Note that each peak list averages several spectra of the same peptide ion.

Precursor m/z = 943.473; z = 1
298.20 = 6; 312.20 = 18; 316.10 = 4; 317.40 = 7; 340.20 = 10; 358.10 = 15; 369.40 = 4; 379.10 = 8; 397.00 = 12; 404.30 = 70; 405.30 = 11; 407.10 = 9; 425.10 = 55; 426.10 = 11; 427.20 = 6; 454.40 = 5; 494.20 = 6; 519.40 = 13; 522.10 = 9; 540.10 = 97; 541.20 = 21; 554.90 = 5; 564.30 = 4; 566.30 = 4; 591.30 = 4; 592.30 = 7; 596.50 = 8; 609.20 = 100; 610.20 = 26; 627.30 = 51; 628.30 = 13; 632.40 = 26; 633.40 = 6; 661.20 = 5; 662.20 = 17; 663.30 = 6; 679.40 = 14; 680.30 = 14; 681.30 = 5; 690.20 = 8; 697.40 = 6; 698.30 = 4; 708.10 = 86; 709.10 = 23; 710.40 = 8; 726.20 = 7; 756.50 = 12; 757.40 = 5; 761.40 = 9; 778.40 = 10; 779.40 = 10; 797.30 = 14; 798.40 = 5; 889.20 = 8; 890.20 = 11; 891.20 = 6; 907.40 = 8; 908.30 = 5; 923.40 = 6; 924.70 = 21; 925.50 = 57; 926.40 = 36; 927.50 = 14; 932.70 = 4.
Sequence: Q[-17.0265]AELDSVAK
How sure: 99%
Molecular formula: C40H66N10O16
Theoretical neutral mass: 942.4658 Da
Cleavages seen: 6 of 8
Order not shown by the fragments: Q1-A2, V7-A8
Peak labels:
298.20 = 6 n/a; 312.20 = 18 b(3); 316.10 = 4 n/a; 317.40 = 7 n/a; 340.20 = 10 n/a; 358.10 = 15 n/a; 369.40 = 4 n/a; 379.10 = 8 n/a; 397.00 = 12 n/a; 404.30 = 70 y(4); 405.30 = 11 y(4) 13C; 407.10 = 9 b(4)-H2O; 425.10 = 55 b(4); 426.10 = 11 b(4) 13C; 427.20 = 6 n/a; 454.40 = 5 n/a; 494.20 = 6 n/a; 519.40 = 13 y(5); 522.10 = 9 n/a; 540.10 = 97 b(5); 541.20 = 21 b(5) 13C; 554.90 = 5 n/a; 564.30 = 4 n/a; 566.30 = 4 n/a; 591.30 = 4 n/a; 592.30 = 7 n/a; 596.50 = 8 n/a; 609.20 = 100 b(6)-H2O; 610.20 = 26 b(6)-H2O 13C; 627.30 = 51 b(6); 628.30 = 13 b(6) 13C; 632.40 = 26 y(6); 633.40 = 6 y(6) 13C; 661.20 = 5 n/a; 662.20 = 17 n/a; 663.30 = 6 n/a; 679.40 = 14 n/a; 680.30 = 14 n/a; 681.30 = 5 n/a; 690.20 = 8 n/a; 697.40 = 6 n/a; 698.30 = 4 n/a; 708.10 = 86 n/a; 709.10 = 23 n/a; 710.40 = 8 n/a; 726.20 = 7 n/a; 756.50 = 12 n/a; 757.40 = 5 n/a; 761.40 = 9 y(7); 778.40 = 10 n/a; 779.40 = 10 b(8)-H2O; 797.30 = 14 b(8); 798.40 = 5 b(8) 13C; 889.20 = 8 n/a; 890.20 = 11 n/a; 891.20 = 6 n/a; 907.40 = 8 n/a; 908.30 = 5 n/a; 923.40 = 6 n/a; 924.70 = 21 n/a; 925.50 = 57 precursor-H2O; 926.40 = 36 n/a; 927.50 = 14 n/a; 932.70 = 4 n/a.

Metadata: Material from Escherichia coli was analysed. Fragmented by CID. Fragment tolerance: 0.5 m/z.